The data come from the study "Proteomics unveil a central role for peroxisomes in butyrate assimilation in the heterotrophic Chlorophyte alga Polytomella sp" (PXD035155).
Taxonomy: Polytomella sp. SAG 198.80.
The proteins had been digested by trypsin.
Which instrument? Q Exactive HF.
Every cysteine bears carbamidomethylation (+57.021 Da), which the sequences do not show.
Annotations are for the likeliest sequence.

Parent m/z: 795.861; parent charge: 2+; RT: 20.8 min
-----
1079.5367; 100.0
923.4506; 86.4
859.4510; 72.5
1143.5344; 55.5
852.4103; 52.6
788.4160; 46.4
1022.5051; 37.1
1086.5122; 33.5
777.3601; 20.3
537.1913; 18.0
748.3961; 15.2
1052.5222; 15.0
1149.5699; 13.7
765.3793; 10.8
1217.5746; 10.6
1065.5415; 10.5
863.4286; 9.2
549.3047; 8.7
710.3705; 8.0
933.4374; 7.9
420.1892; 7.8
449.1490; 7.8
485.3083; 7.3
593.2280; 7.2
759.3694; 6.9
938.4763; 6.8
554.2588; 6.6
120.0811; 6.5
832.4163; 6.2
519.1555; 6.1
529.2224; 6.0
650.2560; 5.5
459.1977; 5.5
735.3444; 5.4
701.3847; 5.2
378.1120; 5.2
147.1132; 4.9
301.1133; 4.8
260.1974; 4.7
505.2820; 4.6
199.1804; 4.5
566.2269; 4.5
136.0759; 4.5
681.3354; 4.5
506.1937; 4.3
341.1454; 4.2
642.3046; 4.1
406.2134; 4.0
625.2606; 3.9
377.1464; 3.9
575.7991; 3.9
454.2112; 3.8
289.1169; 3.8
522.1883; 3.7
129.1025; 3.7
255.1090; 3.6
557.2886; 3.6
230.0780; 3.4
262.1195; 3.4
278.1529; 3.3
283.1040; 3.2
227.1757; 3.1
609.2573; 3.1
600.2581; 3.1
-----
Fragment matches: 147.1132 [y1 +K] | 260.1974 [y2 +L] | 549.3047 [y5 +M(ox)AA] | 765.3793 [y7 +TD] | 852.4103 [y8 +S] | 923.4506 [y9 +A] | 1086.5122 [y10 +Y] | 1143.5344 [y11 +G] | 301.1133 [b4] | 129.1025 [y1-H2O] | 485.3083 [y5-CH4SO] | 701.3847 [y7-CH4SO] | 788.4160 [y8-CH4SO] | 859.4510 [y9-CH4SO] | 1079.5367 [y11-CH4SO] | 283.1040 [b4-H2O] | 650.2560 [b7-H2O] | 230.0780 [internal DGG] | 262.1195 [internal GGF] | 377.1464 [internal DGGF] | 120.0811 [Imm-F] | 136.0759 [Imm-Y]
Leading candidate: ADGGFGYASTDM(ox)AALK (confidence 0.99)
Modifications: oxidation on M12
Chemical formula: C68H103N17O25S
Backbone bonds with an ion: 9 of 15
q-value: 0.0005
From protein: arginine--tRNA ligase (PPAR00522_LOCUS6574, A0A6U0UU46)
Residues: 315-330
Measured neutral mass: 1589.707 Da